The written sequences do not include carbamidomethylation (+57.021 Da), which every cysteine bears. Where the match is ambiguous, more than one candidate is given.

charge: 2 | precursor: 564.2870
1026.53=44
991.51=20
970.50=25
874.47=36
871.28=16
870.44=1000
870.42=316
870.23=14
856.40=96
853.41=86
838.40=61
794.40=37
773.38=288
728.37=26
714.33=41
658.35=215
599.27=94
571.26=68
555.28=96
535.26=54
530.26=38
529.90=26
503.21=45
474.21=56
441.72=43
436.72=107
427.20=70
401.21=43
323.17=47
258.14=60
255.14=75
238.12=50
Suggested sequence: TGVPDKEEPR
Match probability: 99%
Mass error: -2.1 ppm
Backbone bonds with an ion: 7 of 9
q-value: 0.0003
Taxon: Mus musculus
Measured neutral mass: 1126.559 Da
Order not fixed by the main ion series: G2-V3, P9-R10
What each peak is:
255.14  y2-17
401.21  y3
427.20  y7-17^2
530.26  y4
555.28  p-18^2
599.27  internal PDKEE
658.35  y5
773.38  y6
838.40  b8-18
853.41  y7-17
856.40  b8
870.44  y7
1026.53  y9

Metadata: Derived from Mus musculus. Enzyme: trypsin. Acquisition instrument: timsTOF Pro. The software merged each recognised isotope cluster into one peak at charge 1.